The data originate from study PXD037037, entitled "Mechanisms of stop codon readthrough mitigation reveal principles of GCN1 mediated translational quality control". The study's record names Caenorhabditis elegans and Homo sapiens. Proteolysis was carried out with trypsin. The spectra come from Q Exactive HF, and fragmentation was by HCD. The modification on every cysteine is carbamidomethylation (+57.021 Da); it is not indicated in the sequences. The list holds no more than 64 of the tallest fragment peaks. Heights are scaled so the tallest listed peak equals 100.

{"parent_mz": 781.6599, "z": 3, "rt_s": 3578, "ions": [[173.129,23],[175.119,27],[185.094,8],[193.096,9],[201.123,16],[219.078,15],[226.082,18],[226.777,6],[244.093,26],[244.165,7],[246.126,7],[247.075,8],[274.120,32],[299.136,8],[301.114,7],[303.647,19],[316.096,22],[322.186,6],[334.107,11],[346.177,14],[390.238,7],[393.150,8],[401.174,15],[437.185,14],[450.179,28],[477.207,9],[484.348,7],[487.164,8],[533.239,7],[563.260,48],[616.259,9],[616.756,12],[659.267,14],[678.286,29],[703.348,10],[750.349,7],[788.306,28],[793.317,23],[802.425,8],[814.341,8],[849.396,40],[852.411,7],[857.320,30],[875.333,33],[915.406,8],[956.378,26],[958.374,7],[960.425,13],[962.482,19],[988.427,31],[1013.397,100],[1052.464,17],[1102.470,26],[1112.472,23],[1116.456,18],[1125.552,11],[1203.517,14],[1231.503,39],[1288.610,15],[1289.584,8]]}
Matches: no peptide assigned
Observed mass: 2341.958 Da